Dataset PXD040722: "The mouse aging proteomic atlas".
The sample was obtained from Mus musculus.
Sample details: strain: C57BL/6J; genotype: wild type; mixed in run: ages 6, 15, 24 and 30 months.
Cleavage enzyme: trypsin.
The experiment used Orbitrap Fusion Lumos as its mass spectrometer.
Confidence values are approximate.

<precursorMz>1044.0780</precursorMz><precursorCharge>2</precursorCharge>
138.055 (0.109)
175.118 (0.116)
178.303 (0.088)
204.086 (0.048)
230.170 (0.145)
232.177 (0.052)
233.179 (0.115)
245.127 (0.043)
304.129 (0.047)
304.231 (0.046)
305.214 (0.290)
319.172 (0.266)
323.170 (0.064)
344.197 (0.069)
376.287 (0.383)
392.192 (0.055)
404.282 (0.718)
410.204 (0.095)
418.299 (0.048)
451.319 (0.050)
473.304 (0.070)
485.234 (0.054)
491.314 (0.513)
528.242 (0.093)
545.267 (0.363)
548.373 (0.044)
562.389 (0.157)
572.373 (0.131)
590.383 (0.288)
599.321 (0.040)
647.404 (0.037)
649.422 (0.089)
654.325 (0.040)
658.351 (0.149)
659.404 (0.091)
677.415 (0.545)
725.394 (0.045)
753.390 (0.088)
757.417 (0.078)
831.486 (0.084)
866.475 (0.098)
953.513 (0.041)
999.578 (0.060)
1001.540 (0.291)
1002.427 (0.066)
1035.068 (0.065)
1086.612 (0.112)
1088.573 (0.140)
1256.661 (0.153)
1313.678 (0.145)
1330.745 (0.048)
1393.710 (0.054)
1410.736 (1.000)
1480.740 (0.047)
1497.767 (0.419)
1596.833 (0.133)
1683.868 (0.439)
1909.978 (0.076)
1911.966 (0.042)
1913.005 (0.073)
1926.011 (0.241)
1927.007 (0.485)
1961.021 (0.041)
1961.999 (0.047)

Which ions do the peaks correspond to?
[(175.118, "y1 +R"), (319.172, "y3 +GS"), (545.267, "y5 +PE"), (658.351, "y6 +L"), (757.417, "y7 +V"), (1001.540, "y9 +PF"), (1088.573, "y10 +S"), (1256.661, "y12 +PA"), (1313.678, "y13 +G"), (1410.736, "y14 +P"), (1497.767, "y15 +S"), (1596.833, "y16 +V"), (1683.868, "y17 +S"), (404.282, "b1 +[+304.2071]-V"), (491.314, "b2 +S"), (590.383, "b3 +V"), (677.415, "b4 +S"), (831.486, "b6 +PG"), (999.578, "b8 +PA"), (1086.612, "b9 +S"), (245.127, "y2-17"), (528.242, "y5-17"), (1393.710, "y14-17"), (1480.740, "y15-17"), (473.304, "b2-18"), (572.373, "b3-18"), (659.404, "b4-18"), (376.287, "a1"), (562.389, "a3"), (649.422, "a4"), (1035.068, "precursor-18^2"), (323.170, "internal PGPA"), (344.197, "internal PFV"), (410.204, "internal PGPAS"), (599.321, "internal PASPFV"), (305.214, "tag ion")]

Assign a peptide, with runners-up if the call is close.
[+304.2071]-VSVSPGPASPFVLPEGSR - near certain

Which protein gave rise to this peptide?
tRNA pseudouridine synthase-like 1 (Pusl1, A2ADA5), residues 198 to 215.

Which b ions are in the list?
b1, b2, b3, b4, b6, b8 and b9.

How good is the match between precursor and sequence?
The expected m/z is 1044.0764, making the error +1.5 ppm.